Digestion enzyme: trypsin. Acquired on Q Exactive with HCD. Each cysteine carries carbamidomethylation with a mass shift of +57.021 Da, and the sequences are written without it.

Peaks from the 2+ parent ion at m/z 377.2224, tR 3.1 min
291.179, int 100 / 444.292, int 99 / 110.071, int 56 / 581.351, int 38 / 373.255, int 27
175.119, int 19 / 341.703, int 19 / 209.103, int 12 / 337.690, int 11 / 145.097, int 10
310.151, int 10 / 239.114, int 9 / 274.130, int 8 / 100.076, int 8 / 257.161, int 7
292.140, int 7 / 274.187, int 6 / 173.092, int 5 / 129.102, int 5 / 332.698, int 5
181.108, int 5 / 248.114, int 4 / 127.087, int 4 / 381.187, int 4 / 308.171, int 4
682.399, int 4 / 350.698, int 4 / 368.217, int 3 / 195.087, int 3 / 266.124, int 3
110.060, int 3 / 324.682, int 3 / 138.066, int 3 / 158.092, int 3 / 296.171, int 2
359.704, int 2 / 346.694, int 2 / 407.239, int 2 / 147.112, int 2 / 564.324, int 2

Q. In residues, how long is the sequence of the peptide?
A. A total of 7 residues.

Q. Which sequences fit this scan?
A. ATHAVVR (99%)

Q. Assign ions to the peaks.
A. 175.119 = y1 | 274.187 = y2 | 373.255 = y3 | 444.292 = y4 | 581.351 = y5 | 291.179 = y5²⁺ | 682.399 = y6 | 341.703 = y6²⁺ | 173.092 = b2 | 310.151 = b3 | 381.187 = b4 | 158.092 = y1-NH3 | 257.161 = y2-NH3 | 564.324 = y5-NH3 | 332.698 = y6-H2O²⁺ | 292.140 = b3-H2O | 145.097 = a2 | 368.217 = precursor-H2O²⁺ | 181.108 = int HA-CO | 209.103 = int HA | 239.114 = int TH | 308.171 = int HAV | 407.239 = int HAVV | 110.071 = immonium H

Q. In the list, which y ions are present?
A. y1, y2, y3, y4, y5 and y6.